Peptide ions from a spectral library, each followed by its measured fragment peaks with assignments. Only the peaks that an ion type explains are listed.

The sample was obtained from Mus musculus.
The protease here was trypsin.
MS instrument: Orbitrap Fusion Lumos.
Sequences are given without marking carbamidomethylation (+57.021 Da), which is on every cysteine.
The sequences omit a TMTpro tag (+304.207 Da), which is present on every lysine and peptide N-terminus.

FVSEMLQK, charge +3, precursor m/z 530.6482
• 101.0713   8 Q immonium
• 102.0554   18 E immonium
• 104.0533   44 M immonium
• 120.0818   2 F immonium
• 199.0713   4 internal SE-18
• 217.0836   3 internal SE
• 217.1373   7 internal ML-28
• 226.1647   6 y1^2
• 242.1517   2 internal LQ
• 245.1343   1 internal ML
• 281.6814   11 y2-17^2
• 290.1938   2 y2^2
• 305.2155   14 intact tag
• 424.2903   9 a1
• 451.3228   57 y1
• 452.2811   37 b1
• 523.3585   5 a2
• 551.3533   30 b2
• 561.3690   8 y2-18
• 562.3546   26 y2-17
• 579.3804   32 y2
• 610.3928   3 a3
• 620.3754   27 b3-18
• 638.3856   25 b3
• 692.4623   10 y3
• 739.4338   23 a4
• 749.4176   16 b4-18
• 767.4284   100 b4
• 870.4727   7 a5
• 898.4702   22 b5
Confidence: very strong, 99%